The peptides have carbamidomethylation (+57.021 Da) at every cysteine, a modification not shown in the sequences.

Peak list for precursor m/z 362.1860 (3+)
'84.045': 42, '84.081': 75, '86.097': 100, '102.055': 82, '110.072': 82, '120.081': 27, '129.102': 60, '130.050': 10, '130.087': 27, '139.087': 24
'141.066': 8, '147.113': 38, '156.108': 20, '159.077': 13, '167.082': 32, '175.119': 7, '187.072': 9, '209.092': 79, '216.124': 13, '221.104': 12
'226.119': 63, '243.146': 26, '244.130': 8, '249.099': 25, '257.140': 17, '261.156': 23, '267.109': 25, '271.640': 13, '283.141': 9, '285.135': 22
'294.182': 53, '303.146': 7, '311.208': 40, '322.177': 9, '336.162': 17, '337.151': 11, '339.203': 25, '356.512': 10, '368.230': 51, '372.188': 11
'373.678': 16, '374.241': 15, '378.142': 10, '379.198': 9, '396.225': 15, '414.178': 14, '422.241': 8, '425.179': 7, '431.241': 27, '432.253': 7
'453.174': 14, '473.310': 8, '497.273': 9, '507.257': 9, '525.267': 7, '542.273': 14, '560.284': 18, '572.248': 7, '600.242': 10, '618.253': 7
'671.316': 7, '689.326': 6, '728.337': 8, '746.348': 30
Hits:
#1 KNITSMN[Deamidated]FK at M+1, medium
#2 KN[Deamidated]ITSMN[Deamidated]FK, very low
The extra dalton could be deamidation or an isotope peak.
Neutral mass: 1083.536 Da (M+1 peak)
Peak identities (top candidate): 147.113 y1, 294.182 y2, 728.337 y6, 243.146 b2, 129.102 y1-H2O, 130.087 y1-NH3, 226.119 b2-NH3, 339.203 b3-NH3, 542.273 precursor++, 84.081 Imm-K-NH3, 86.097 Imm-L/I, 120.081 Imm-F

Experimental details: The material is from Borreliella burgdorferi. Sample details: run type: fraction series; strain: B31-5A4; extract: total proteome, high pH reversed-phase fractionation; fraction: fraction 9.